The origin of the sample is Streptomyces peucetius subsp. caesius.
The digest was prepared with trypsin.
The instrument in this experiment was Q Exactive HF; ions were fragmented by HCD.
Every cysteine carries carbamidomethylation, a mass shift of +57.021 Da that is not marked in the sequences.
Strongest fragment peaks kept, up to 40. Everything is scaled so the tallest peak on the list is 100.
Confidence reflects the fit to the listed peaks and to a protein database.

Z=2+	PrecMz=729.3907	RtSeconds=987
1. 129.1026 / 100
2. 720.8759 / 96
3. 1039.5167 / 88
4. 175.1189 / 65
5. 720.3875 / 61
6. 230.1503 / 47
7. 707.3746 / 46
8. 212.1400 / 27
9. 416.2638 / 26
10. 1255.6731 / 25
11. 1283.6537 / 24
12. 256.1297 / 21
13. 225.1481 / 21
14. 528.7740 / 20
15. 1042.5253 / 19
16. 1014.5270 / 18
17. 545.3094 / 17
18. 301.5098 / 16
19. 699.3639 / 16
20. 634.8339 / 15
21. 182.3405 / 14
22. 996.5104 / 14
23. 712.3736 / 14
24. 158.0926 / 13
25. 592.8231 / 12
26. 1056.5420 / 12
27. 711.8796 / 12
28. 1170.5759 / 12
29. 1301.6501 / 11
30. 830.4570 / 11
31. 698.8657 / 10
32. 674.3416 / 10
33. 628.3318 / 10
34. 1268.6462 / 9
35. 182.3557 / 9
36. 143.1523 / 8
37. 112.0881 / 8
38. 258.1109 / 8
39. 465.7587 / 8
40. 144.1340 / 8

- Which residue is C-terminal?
  R, arginine.

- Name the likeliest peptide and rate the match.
  ATTKPEREEQLR (0.99)

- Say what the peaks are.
  112.0881	immonium R-NH3
158.0926	y1-NH3
175.1189	y1
212.1400	internal TK-H2O
230.1503	internal TK
256.1297	b3-H2O
258.1109	internal EQ
416.2638	y3
528.7740	y8^2
545.3094	y4
592.8231	y9^2
628.3318	b6
634.8339	y10-NH3^2
674.3416	y5
720.3875	parent-H2O^2
720.8759	parent-NH3^2
830.4570	y6
1014.5270	a9
1039.5167	y8-NH3
1042.5253	b9
1056.5420	y8
1170.5759	b10
1255.6731	a11
1268.6462	y10-NH3
1283.6537	b11

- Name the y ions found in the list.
  y1, y3, y4, y5, y6, y8 and y9.

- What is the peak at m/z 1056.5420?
  The signal at m/z 1056.5420 corresponds to y8, namely the last 8 residues (PEREEQLR), charge 1+.

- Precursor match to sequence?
  +2.4 ppm, based on a calculated m/z of 729.3890.